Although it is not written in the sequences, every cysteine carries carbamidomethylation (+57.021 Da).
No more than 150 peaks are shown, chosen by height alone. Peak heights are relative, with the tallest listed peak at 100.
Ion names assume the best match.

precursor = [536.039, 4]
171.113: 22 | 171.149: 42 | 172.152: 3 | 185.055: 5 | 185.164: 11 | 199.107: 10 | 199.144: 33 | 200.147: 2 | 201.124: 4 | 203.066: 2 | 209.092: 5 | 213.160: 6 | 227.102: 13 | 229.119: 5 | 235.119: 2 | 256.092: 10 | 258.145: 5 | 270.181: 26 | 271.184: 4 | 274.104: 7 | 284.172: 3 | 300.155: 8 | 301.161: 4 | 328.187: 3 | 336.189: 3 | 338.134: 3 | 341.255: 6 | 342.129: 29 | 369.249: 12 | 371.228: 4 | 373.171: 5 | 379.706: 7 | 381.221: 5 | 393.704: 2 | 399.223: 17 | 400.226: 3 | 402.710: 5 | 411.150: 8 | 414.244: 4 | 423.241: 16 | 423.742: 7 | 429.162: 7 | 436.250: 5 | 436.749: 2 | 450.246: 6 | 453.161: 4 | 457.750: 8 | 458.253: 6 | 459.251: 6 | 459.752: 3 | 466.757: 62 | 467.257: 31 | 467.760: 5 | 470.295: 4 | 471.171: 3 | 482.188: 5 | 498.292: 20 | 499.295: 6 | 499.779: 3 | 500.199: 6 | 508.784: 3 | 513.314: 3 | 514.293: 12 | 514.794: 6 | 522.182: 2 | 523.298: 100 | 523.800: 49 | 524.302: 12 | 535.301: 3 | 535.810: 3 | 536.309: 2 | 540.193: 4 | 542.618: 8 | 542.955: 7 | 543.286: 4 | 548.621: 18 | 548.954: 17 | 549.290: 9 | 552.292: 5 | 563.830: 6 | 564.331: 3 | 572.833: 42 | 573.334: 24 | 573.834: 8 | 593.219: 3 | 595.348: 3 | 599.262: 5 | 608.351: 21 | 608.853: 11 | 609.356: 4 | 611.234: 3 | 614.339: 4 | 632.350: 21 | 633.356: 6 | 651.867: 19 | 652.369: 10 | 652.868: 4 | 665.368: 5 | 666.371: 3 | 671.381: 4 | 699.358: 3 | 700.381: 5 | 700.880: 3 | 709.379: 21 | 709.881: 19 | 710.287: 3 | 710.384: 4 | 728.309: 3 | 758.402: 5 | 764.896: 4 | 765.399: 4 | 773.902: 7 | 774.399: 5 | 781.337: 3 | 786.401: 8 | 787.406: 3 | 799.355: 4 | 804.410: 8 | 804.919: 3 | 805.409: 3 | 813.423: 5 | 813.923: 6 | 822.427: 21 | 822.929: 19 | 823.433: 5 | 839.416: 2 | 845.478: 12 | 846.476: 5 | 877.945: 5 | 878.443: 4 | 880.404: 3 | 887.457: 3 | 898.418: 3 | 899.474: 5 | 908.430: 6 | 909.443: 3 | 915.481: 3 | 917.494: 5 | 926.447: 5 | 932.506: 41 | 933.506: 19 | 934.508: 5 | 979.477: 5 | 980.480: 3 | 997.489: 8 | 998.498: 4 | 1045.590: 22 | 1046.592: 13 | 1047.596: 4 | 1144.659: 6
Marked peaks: 284.172 y2, 381.221 y3, 632.350 y6, 845.478 y8, 423.241 y8²⁺, 932.506 y9, 466.757 y9²⁺, 1045.590 y10, 523.298 y10²⁺, 1144.659 y11, 572.833 y11²⁺, 608.351 y12²⁺, 651.867 y13²⁺, 709.379 y14²⁺, 773.902 y15²⁺, 822.427 y16²⁺, 548.621 y16³⁺, 199.144 b2, 270.181 b3, 369.249 b4, 498.292 b5, 595.348 b6, 839.416 b8, 926.447 b9, 997.489 b10, 915.481 y9-NH3, 457.750 y9-H2O²⁺, 514.293 y10-H2O²⁺, 563.830 y11-H2O²⁺, 700.381 y14-H2O²⁺, 764.896 y15-H2O²⁺, 813.423 y16-H2O²⁺, 877.945 y17-H2O²⁺, 908.430 b9-H2O, 979.477 b10-H2O, 171.149 a2, 341.255 a4, 470.295 a5, 171.113 internal VA, 185.055 internal DS-H2O, 185.164 internal VL-CO, 199.107 internal EP-CO, 201.124 internal LS, 203.066 internal DS, 209.092 internal EP-H2O, 213.160 internal VL, 227.102 internal EP, 229.119 internal VE, 235.119 internal PH, 256.092 internal DSA-H2O, 258.145 internal SAV, 274.104 internal DSA, 300.155 internal AVE, 301.161 internal SGR, 342.129 internal PED, 371.228 internal SAVL, 373.171 internal DSAV, 399.223 internal VAVE, 414.244 internal LSGR, 429.162 internal PEDS, 471.171 internal EPED, 500.199 internal PEDSA, 172.152 a2+i, 200.147 b2+i, 271.184 b3+i, 400.226 internal VAVE+i, 423.742 y8²⁺+i, 458.253 y9-H2O²⁺+i, 467.257 y9²⁺+i, 467.760 y9²⁺+2i, 499.295 b5+i, 514.794 y10-H2O²⁺+i, 523.800 y10²⁺+i, 524.302 y10²⁺+2i, 548.954 y16³⁺+i, 549.290 y16³⁺+2i, 564.331 y11-H2O²⁺+i, 573.334 y11²⁺+i, 573.834 y11²⁺+2i, 608.853 y12²⁺+i, 609.356 y12²⁺+2i, 633.356 y6+i, 652.369 y13²⁺+i, 652.868 y13²⁺+2i, 700.880 y14-H2O²⁺+i, 709.881 y14²⁺+i, 710.384 y14²⁺+2i, 765.399 y15-H2O²⁺+i, 774.399 y15²⁺+i, 813.923 y16-H2O²⁺+i, 822.929 y16²⁺+i, 823.433 y16²⁺+2i, 846.476 y8+i, 878.443 y17-H2O²⁺+i, 933.506 y9+i, 934.508 y9+2i, 980.480 b10-H2O+i, 998.498 b10+i, 1046.592 y10+i, 1047.596 y10+2i
Best match: VVAVEPEDSAVLSGRPPGPHK (0.99)
Modified residues: none | Formula: C94H153N27O30 | Share of listed intensity explained: 86% | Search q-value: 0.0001 | Order taken from the database: G14-R15, P16-G18, H20-K21

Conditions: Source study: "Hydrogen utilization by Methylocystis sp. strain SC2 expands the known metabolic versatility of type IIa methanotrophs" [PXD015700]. organism=Methylocystis hydrogenophila. Recorded for this sample: strain: SC2; material: cells. Cleaved with trypsin. The data come from Q Exactive.